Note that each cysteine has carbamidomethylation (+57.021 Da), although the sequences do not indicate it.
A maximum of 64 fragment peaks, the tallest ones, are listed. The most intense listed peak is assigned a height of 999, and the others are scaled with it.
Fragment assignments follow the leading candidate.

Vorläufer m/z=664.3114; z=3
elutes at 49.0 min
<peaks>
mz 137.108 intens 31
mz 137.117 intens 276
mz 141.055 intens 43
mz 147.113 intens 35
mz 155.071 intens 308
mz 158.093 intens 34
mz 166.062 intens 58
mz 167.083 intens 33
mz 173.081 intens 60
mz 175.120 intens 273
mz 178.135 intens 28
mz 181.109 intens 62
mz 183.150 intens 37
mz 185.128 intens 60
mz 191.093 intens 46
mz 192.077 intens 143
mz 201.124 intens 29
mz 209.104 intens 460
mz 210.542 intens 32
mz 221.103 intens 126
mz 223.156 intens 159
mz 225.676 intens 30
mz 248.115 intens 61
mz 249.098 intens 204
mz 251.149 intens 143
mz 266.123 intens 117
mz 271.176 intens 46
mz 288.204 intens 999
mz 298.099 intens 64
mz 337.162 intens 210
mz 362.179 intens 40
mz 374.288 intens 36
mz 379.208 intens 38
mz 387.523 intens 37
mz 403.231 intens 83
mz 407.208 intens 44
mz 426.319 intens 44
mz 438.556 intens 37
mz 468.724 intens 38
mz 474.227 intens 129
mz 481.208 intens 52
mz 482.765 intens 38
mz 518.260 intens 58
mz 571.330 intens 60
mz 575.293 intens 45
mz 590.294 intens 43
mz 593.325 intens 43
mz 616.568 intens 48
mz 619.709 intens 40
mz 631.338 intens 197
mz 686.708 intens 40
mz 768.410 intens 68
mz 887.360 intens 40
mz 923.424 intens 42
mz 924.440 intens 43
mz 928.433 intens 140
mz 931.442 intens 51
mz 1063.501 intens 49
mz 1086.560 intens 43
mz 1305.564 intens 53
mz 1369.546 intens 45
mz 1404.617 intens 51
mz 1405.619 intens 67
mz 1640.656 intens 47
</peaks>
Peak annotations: y1 +R at 175.12; y2 +I at 288.20; y3 +D at 403.23; y4 +D at 518.26; y5 +L at 631.34; y6 +H at 768.41; y7 +C at 928.43; y10 +DFD at 1305.56; y11 +V at 1404.62; b2 +AH at 209.10; b3 +Q at 337.16; b4 +H at 474.23; b9 at 1063.50; y1-NH3 at 158.09; y2-NH3 at 271.18; b2-H2O at 191.09; b8-NH3 at 931.44; a2 at 181.11; HL-CO internal at 223.16; HL internal at 251.15; CH internal at 298.10; QHL internal at 379.21; HLDD internal at 481.21; y11 M+1 at 1405.62
Interpretation: AHQHLVDFDCHLDDIR - 0.99
Modifications: only the fixed ones
Theoretical neutral mass: 1989.9115 Da
Intensity explained: 58%
Protein: ER membrane protein complex subunit 9 (EMC9, Q9Y3B6)
Location: 168-183
Protein's organism: Homo sapiens
Neutral mass: 1989.912 Da
Order taken from the database: A1-H2, D7-D9

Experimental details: Sample from Homo sapiens. The sample: material: cultured colon cancer cells; method: Q Exactive LC-MS/MS. Proteins were cut into peptides with trypsin. Method used for fragmentation: HCD.